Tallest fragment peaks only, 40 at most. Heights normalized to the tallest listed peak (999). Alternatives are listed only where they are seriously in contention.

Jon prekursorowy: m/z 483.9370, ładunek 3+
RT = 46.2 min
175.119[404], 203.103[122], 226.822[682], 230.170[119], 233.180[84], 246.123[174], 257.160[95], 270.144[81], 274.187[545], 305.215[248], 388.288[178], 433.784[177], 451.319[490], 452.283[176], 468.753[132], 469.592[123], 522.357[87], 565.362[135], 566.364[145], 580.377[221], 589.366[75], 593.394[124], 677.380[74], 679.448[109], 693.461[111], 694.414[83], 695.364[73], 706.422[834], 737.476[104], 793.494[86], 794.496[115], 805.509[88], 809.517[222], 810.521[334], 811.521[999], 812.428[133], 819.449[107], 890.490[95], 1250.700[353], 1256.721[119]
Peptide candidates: none found
Neutral mass: 1448.789 Da

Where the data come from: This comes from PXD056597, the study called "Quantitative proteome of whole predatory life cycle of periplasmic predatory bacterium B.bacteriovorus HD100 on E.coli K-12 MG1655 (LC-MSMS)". Sample from Bdellovibrio bacteriovorus HD100. Sample details: strain: HD100 and K-12 MG1655; material: cell pellet; genotype: wild type; medium: Ca/HEPES buffer. Cleavage enzyme: trypsin. Instrument = Orbitrap Fusion Lumos.